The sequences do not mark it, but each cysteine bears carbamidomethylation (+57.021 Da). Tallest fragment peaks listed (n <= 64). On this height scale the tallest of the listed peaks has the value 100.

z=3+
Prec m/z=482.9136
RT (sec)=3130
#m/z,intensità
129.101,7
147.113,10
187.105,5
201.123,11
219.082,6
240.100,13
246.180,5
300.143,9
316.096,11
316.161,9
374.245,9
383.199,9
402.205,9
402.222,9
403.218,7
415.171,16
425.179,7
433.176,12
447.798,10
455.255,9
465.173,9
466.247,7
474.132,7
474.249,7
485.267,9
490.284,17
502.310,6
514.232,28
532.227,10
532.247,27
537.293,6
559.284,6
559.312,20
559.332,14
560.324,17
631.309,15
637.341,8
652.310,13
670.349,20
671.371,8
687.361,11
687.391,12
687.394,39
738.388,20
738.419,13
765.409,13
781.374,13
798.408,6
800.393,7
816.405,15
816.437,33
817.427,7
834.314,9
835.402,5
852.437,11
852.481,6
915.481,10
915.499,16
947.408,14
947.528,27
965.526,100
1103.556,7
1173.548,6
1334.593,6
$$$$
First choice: VDMSVVEQGQQVK - 99%
Formula: C60H103N17O22S | Calculated mass: 1445.7184 Da | Share of listed intensity explained: 27% | Bond coverage: 8 of 12 | Measured neutral mass: 1445.719 Da | Residues whose order the peaks leave open: V1-S4, G9-Q10
Fragment matches: 147.113 = y1; 246.180 = y2; 374.245 = y3; 559.312 = y5; 687.391 = y6; 816.405 = y7; 915.481 = y8; 433.176 = b4; 532.247 = b5; 631.309 = b6; 129.101 = y1-H2O; 485.267 = y4-NH3; 670.349 = y6-NH3; 798.408 = y7-H2O; 415.171 = b4-H2O; 514.232 = b5-H2O; 187.105 = a2

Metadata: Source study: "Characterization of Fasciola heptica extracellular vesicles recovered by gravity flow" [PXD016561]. The material is from Fasciola hepatica. Sample conditions: material: extracellular vesicles from excretory-secretory products; time: adult stage, 5 h culture; extract: gravity flow dialysis isolation. The protease used was trypsin.